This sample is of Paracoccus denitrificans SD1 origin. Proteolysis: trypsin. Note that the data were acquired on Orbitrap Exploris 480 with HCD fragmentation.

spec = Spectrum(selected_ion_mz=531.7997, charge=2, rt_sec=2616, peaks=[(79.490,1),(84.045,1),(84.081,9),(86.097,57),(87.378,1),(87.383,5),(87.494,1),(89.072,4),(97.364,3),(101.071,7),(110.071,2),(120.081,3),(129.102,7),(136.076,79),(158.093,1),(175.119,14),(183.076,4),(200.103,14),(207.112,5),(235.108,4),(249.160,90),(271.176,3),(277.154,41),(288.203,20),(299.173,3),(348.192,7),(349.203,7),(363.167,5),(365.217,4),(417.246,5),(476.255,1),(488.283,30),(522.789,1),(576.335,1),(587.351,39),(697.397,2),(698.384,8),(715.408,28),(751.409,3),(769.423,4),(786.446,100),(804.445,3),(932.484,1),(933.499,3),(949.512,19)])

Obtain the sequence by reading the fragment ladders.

Precursor m/z = 531.7997, charge = 2+, neutral mass = 1061.585 Da.

The y ladder begins at 19.018 (water plus a proton) and is read from the C-terminus:
y1 175.119: +156.101 = R
y2 288.203: +113.084 = L/I
y3 417.246: +129.043 = E
y4 488.283: +71.037 = A
y5 587.351: +99.068 = V
y6 715.408: +128.057 = Q
y7 786.446: +71.038 = A
y8 949.512: +163.066 = Y
Delta (MH+ - last y): 113.08 = L/I

From a start of one proton (1.007), the b ions read from the N-terminal end:
b2 277.154: +276.147 = tentatively L/I + Y, order unknown
b3 348.192: +71.038 = A
b4 476.255: +128.063 = Q

Result: LYAQVAELR, 1061.587 Da (calculated). These steps cannot tell L from I.

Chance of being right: 0.99
Annotated peaks:
imm E-H2O: 84.045
imm L/I: 86.097
imm Q: 101.071
imm Y: 136.076
y1-NH3: 158.093
y1: 175.119
internal AQ: 200.103
internal YA-CO: 207.112
internal YA: 235.108
a2: 249.160
y2-NH3: 271.176
b2: 277.154
y2: 288.203
internal AQV: 299.173
b3: 348.192
y6-H2O++: 349.203
internal YAQ: 363.167
y3: 417.246
b4: 476.255
y4: 488.283
y5: 587.351
y6-H2O: 697.397
y6-NH3: 698.384
y6: 715.408
y7-NH3: 769.423
y7: 786.446
y8-NH3: 932.484
y8: 949.512